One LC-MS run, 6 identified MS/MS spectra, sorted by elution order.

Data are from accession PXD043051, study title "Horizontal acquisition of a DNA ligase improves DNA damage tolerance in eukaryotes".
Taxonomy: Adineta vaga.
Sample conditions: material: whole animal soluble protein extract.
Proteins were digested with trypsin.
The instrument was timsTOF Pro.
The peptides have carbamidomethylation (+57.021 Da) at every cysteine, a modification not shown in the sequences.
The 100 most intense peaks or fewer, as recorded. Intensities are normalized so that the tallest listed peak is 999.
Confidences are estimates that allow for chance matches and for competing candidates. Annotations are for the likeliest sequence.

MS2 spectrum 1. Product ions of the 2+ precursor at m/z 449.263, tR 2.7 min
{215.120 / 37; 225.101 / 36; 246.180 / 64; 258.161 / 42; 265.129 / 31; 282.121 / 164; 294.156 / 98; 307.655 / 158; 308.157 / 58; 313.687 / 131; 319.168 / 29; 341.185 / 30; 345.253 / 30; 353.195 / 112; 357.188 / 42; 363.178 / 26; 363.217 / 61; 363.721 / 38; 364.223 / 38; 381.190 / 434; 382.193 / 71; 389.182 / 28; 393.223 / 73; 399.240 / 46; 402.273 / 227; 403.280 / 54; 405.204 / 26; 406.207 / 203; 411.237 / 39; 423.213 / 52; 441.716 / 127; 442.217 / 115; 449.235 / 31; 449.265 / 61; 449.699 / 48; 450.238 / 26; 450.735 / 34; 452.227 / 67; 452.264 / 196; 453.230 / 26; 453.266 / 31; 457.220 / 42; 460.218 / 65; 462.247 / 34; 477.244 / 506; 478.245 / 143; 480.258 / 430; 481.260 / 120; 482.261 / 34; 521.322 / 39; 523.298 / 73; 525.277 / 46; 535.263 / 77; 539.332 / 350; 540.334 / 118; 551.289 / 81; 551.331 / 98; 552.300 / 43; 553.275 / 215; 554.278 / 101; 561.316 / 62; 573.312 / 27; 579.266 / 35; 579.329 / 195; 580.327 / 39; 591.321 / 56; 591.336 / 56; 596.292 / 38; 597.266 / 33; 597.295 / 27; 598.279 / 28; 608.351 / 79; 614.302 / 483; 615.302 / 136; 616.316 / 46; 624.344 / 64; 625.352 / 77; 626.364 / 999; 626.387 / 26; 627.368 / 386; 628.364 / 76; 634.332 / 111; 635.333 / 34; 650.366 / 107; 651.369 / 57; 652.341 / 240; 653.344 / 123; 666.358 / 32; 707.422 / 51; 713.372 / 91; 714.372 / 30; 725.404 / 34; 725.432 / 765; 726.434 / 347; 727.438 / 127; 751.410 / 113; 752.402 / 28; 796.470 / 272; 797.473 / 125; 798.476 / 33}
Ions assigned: [(246.180, "y2+ +VK"), (345.253, "y3+ +V"), (402.273, "y4+ +G"), (539.332, "y5+ +H"), (626.364, "y6+ +S"), (313.687, "y6++"), (725.432, "y7+ +V"), (363.217, "y7++"), (796.470, "y8+ +A"), (553.275, "b6+"), (652.341, "b7+ +V"), (751.410, "b8+ +V"), (608.351, "y6-H2O+"), (707.422, "y7-H2O+"), (341.185, "b4-H2O+"), (535.263, "b6-H2O+"), (634.332, "b7-H2O+"), (525.277, "a6+"), (624.344, "a7+"), (449.265, "precursor++"), (225.101, "int SH"), (282.121, "int SHG"), (294.156, "int HGV"), (381.190, "int VSHG"), (393.223, "int HGVV"), (363.721, "y7++ M+1"), (382.193, "int VSHG M+1"), (403.280, "y4+ M+1"), (540.334, "y5+ M+1"), (554.278, "b6+ M+1"), (627.368, "y6+ M+1"), (635.333, "b7-H2O+ M+1"), (653.344, "b7+ M+1"), (726.434, "y7+ M+1"), (727.438, "y7+ M+2"), (797.473, "y8+ M+1"), (798.476, "y8+ M+2")]
Likeliest peptide: TAVSHGVVK (prob. 99%)
Chemical formula: C39H68N12O12
Monoisotopic mass: 896.5080 Da
Matched intensity: 55%
Residues the ladder does not order: none
Probable co-eluting peptide: WVHASSGR [z=2] - y4+ 406.207, b3+ 423.213, y5+ 477.244, y6+ 614.302, y7+ 713.372

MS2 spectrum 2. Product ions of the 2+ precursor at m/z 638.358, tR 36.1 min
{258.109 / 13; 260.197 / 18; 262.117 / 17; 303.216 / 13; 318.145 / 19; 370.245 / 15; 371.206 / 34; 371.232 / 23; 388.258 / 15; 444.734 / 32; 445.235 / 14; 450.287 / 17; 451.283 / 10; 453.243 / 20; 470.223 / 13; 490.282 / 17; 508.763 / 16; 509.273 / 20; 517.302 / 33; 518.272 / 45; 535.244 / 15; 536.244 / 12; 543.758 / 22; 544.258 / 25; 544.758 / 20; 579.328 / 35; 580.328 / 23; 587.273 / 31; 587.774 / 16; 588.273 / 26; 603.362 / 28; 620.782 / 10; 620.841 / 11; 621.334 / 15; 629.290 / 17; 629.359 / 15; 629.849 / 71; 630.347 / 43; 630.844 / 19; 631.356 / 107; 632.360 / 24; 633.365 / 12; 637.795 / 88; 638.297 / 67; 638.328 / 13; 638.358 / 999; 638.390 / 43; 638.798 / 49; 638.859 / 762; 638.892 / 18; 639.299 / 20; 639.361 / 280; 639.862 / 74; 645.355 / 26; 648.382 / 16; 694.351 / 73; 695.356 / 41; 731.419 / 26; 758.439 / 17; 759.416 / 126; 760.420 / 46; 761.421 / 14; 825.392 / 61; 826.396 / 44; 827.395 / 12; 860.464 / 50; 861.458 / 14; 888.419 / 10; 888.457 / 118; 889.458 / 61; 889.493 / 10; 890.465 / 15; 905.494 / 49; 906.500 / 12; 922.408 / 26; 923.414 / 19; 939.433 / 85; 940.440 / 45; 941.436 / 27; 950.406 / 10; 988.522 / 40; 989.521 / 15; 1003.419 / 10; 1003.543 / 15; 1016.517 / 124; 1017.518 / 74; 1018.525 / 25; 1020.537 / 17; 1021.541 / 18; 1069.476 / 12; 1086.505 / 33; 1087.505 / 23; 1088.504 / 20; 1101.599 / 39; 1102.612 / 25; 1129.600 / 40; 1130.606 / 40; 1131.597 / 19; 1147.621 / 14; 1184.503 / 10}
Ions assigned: [(260.197, "y2+ +LK"), (388.258, "y3+ +Q"), (517.302, "y4+ +E"), (645.355, "y5+ +Q"), (758.439, "y6+ +L"), (1020.537, "y8+ +DF"), (371.206, "b3+ +VRD"), (518.272, "b4+ +F"), (631.356, "b5+ +L"), (759.416, "b6+ +Q"), (888.457, "b7+ +E"), (444.734, "b7++"), (1016.517, "b8+ +Q"), (508.763, "b8++"), (1129.600, "b9+ +L"), (370.245, "y3-H2O+"), (371.232, "y3-NH3+"), (603.362, "a5+"), (731.419, "a6+"), (860.464, "a7+"), (988.522, "a8+"), (1101.599, "a9+"), (629.359, "precursor-H2O++"), (629.849, "precursor-NH3++"), (638.358, "precursor++"), (258.109, "int QE"), (445.235, "b7++ M+1"), (630.347, "precursor-NH3++ M+1"), (630.844, "precursor-NH3++ M+2"), (632.360, "b5+ M+1"), (633.365, "b5+ M+2"), (638.859, "precursor++ M+1"), (639.361, "precursor++ M+2"), (639.862, "precursor++ M+3"), (760.420, "b6+ M+1"), (761.421, "b6+ M+2"), (889.458, "b7+ M+1"), (890.465, "b7+ M+2"), (989.521, "a8+ M+1"), (1017.518, "b8+ M+1"), (1018.525, "b8+ M+2"), (1021.541, "y8+ M+1"), (1130.606, "b9+ M+1")]
Likeliest peptide: VRDFLQEQLK (prob. 99%)
Chemical formula: C57H94N16O17
Monoisotopic mass: 1274.6983 Da
Matched intensity: 71%
Residues the ladder does not order: V1-R2

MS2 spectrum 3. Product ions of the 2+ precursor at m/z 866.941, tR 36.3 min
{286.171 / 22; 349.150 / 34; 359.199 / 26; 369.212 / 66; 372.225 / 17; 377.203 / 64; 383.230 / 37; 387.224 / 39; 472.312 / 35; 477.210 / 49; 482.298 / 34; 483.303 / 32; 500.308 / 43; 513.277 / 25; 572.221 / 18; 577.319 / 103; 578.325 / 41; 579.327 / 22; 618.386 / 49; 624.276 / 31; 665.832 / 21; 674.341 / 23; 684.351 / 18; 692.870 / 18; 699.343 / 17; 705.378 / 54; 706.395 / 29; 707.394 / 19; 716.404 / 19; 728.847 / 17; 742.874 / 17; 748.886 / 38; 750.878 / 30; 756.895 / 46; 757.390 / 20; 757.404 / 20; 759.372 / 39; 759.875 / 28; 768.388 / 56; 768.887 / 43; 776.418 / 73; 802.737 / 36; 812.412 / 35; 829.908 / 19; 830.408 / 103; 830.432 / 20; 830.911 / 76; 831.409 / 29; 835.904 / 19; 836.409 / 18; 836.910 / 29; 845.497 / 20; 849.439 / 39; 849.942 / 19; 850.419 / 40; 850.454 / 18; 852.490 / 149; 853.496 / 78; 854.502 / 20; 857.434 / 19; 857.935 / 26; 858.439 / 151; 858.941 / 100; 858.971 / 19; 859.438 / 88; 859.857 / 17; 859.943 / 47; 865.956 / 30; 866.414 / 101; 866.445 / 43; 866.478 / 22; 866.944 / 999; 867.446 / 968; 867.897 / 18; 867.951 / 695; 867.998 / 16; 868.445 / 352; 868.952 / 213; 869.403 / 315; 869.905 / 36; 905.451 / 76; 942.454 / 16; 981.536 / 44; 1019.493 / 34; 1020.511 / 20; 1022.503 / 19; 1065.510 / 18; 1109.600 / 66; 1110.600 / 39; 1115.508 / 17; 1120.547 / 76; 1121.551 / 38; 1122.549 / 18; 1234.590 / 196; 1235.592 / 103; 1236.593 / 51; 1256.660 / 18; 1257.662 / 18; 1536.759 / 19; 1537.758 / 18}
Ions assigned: [(618.386, "y6+"), (852.490, "y8+ +PH"), (981.536, "y9+ +E"), (1109.600, "y10+ +Q"), (1256.660, "y11+ +F"), (692.870, "y12++ +Q"), (756.895, "y13++ +Q"), (349.150, "b3+ +GYQ"), (477.210, "b4+ +Q"), (624.276, "b5+ +F"), (1115.508, "b9+"), (369.212, "y7-H2O++"), (684.351, "y12-NH3++"), (829.908, "y14-NH3++"), (857.935, "precursor-H2O++"), (858.439, "precursor-NH3++"), (757.390, "y13++ M+1"), (853.496, "y8+ M+1"), (854.502, "y8+ M+2"), (858.941, "precursor-NH3++ M+1"), (859.438, "precursor-NH3++ M+2"), (859.943, "precursor-NH3++ M+3"), (1110.600, "y10+ M+1"), (1257.662, "y11+ M+1")]
Likeliest peptide: GYQQFQEPHGTSIIK (prob. 99%)
Chemical formula: C78H117N21O24
Monoisotopic mass: 1731.8580 Da
Matched intensity: 16%
Residues the ladder does not order: G1-Y2, P8-H9, G10-K15

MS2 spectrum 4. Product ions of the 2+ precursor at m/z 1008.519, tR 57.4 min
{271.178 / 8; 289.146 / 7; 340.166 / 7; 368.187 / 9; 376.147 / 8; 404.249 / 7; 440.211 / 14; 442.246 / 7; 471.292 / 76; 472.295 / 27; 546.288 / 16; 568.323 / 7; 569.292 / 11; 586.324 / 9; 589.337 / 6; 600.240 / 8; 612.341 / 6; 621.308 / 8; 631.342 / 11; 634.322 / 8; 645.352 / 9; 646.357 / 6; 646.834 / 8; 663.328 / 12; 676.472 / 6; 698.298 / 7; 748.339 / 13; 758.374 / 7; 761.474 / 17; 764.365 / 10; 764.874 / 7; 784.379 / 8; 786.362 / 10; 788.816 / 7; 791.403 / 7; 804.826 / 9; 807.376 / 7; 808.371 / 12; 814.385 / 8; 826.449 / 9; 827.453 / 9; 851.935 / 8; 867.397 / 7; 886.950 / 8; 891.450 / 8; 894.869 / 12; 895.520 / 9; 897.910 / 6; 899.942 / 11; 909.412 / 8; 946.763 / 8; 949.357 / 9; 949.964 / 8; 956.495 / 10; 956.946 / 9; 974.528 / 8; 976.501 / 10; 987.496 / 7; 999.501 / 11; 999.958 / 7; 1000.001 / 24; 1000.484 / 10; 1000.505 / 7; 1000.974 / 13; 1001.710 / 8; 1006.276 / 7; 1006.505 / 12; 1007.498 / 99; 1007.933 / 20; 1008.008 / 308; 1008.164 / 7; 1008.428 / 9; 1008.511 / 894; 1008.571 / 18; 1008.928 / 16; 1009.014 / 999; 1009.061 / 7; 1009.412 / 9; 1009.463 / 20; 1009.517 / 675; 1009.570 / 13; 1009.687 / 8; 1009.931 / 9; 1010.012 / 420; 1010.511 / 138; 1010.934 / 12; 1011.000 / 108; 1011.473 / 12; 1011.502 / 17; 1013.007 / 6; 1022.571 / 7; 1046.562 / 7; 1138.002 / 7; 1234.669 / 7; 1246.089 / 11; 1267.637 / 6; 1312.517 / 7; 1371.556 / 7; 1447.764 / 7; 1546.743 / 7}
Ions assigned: [(471.292, "y4+"), (586.324, "y5+ +D"), (784.379, "b6+"), (1267.637, "b11+"), (634.322, "b11++"), (569.292, "y5-NH3+"), (764.365, "b13-H2O++"), (340.166, "a3+"), (999.501, "precursor-H2O++"), (1000.001, "precursor-NH3++"), (1008.511, "precursor++"), (472.295, "y4+ M+1"), (1000.505, "precursor-NH3++ M+1"), (1009.014, "precursor++ M+1")]
Likeliest peptide: YGFPYRPTTLAYDPVQK (prob. 90%)
Chemical formula: C96H138N22O26
Monoisotopic mass: 2015.0153 Da
Matched intensity: 46%
Residues the ladder does not order: Y1-R6, P7-A11, P14-K17

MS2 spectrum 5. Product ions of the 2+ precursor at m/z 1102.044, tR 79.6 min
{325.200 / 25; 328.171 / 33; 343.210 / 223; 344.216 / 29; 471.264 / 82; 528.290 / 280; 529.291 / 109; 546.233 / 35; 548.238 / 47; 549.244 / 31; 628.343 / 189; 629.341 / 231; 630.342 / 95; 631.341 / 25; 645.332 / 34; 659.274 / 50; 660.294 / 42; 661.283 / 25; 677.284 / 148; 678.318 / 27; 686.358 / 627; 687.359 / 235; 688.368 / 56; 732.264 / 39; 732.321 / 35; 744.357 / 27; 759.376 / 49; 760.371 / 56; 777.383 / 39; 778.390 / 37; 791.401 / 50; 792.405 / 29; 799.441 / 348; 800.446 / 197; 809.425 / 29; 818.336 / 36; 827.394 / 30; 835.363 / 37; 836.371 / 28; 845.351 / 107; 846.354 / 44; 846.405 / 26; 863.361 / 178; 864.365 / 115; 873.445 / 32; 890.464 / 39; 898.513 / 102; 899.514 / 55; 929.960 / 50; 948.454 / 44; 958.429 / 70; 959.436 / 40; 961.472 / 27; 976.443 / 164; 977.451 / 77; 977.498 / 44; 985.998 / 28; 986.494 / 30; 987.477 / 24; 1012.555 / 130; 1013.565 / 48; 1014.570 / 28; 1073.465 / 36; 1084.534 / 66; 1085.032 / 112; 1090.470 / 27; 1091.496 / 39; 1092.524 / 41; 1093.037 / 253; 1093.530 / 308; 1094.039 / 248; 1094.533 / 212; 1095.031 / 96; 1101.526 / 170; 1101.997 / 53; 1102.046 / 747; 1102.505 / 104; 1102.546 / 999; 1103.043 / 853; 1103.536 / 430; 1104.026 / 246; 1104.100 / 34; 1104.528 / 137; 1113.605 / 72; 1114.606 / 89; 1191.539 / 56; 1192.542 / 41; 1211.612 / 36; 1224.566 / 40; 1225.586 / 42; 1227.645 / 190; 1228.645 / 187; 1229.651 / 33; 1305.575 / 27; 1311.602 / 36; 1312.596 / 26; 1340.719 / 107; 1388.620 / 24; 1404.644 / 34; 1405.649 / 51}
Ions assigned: [(343.210, "y3+ +PAR"), (471.264, "y4+ +Q"), (528.290, "y5+ +G"), (629.341, "y6+ +T"), (686.358, "y7+ +G"), (799.441, "y8+ +L"), (898.513, "y9+ +V"), (1012.555, "y10+ +N"), (1113.605, "y11+ +T"), (1227.645, "y12+ +N"), (1340.719, "y13+ +L"), (985.998, "y18++"), (548.238, "b5+"), (677.284, "b6+ +E"), (863.361, "b7+ +W"), (976.443, "b8+ +L"), (1191.539, "b10+ +NT"), (1305.575, "b11+ +N"), (1404.644, "b12+ +V"), (325.200, "y3-H2O+"), (977.498, "y18-NH3++"), (328.171, "b3-H2O+"), (659.274, "b6-H2O+"), (845.351, "b7-H2O+"), (958.429, "b8-H2O+"), (1073.465, "b9-NH3+"), (835.363, "a7+"), (948.454, "a8+"), (1093.037, "precursor-H2O++"), (1102.046, "precursor++"), (344.216, "y3+ M+1"), (529.291, "y5+ M+1"), (549.244, "b5+ M+1"), (630.342, "y6+ M+1"), (631.341, "y6+ M+2"), (687.359, "y7+ M+1"), (688.368, "y7+ M+2"), (800.446, "y8+ M+1"), (836.371, "a7+ M+1"), (846.354, "b7-H2O+ M+1"), (864.365, "b7+ M+1"), (899.514, "y9+ M+1"), (959.436, "b8-H2O+ M+1"), (977.451, "b8+ M+1"), (986.494, "y18++ M+1"), (1013.565, "y10+ M+1"), (1014.570, "y10+ M+2"), (1093.530, "precursor-H2O++ M+1"), (1094.039, "precursor-H2O++ M+2"), (1094.533, "precursor-H2O++ M+3"), (1102.546, "precursor++ M+1"), (1103.043, "precursor++ M+2"), (1103.536, "precursor++ M+3"), (1114.606, "y11+ M+1"), (1192.542, "b10+ M+1"), (1228.645, "y12+ M+1"), (1229.651, "y12+ M+2"), (1405.649, "b12+ M+1")]
Likeliest peptide: MTLSDEWLNTNVLGTGQPAR (prob. 99%)
Chemical formula: C94H151N27O32S
Monoisotopic mass: 2202.0739 Da
Matched intensity: 80%
Residues the ladder does not order: M1-T2, L3-D5, P18-R20
Probable co-eluting peptide: DLYANTVLSGGTSMYPGIADR [z=2] - y6+ 628.343, b7+ 777.383, y7+ 791.401, b8+ 890.464, y12+ 1224.566, y13+ 1311.602

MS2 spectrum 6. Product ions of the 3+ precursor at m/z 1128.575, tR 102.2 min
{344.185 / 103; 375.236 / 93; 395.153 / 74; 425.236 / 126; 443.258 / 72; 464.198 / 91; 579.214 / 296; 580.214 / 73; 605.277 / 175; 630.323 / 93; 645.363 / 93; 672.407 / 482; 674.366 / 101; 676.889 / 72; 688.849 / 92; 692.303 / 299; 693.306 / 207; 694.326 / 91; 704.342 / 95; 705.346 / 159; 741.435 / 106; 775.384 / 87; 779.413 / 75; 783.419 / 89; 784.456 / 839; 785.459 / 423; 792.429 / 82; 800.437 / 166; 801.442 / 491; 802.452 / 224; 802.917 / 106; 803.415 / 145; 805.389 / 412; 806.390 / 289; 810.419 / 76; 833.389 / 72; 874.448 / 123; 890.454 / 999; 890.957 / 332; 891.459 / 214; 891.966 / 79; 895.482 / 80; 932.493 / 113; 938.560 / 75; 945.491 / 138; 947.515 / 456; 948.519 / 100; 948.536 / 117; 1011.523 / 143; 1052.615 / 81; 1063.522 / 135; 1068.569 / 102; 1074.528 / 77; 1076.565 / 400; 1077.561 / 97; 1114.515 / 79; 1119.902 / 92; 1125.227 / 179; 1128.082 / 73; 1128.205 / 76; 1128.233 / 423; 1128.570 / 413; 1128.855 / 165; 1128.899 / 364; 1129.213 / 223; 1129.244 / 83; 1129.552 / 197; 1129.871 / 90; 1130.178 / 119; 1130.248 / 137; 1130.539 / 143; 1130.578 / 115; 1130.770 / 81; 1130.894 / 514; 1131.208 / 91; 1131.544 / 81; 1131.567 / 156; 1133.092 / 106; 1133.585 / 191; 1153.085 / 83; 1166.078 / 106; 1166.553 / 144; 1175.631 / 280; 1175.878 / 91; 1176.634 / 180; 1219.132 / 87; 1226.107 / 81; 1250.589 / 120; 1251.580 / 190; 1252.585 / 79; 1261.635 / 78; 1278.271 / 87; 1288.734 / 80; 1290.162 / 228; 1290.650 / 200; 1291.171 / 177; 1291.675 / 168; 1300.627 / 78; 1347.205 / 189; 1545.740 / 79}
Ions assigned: [(784.456, "y7+"), (947.515, "y8+ +Y"), (1076.565, "y9+ +E"), (1175.631, "y10+ +V"), (1288.734, "y11+ +L"), (890.454, "y15++"), (1133.092, "y20++"), (1261.635, "y23++ +SGL"), (1290.162, "y24++ +G"), (579.214, "b4+"), (692.303, "b5+ +L"), (805.389, "b6+ +I"), (1250.589, "b11+"), (1128.570, "precursor+++"), (605.277, "int PYCAL"), (704.342, "int PYCALV"), (580.214, "b4+ M+1"), (693.306, "b5+ M+1"), (785.459, "y7+ M+1"), (806.390, "b6+ M+1"), (890.957, "y15++ M+1"), (891.459, "y15++ M+2"), (891.966, "y15++ M+3"), (948.519, "y8+ M+1"), (1077.561, "y9+ M+1"), (1128.899, "precursor+++ M+1"), (1133.585, "y20++ M+1"), (1176.634, "y10+ M+1")]
Likeliest peptide: DNYWLIGSGLMLAGIPYCALVEYPVAEQLK (prob. 99%)
Chemical formula: C157H239N35O44S2
Monoisotopic mass: 3382.6982 Da
Matched intensity: 45%
Residues the ladder does not order: D1-W4, S8-L10, L12-I15, P16-A19, P24-K30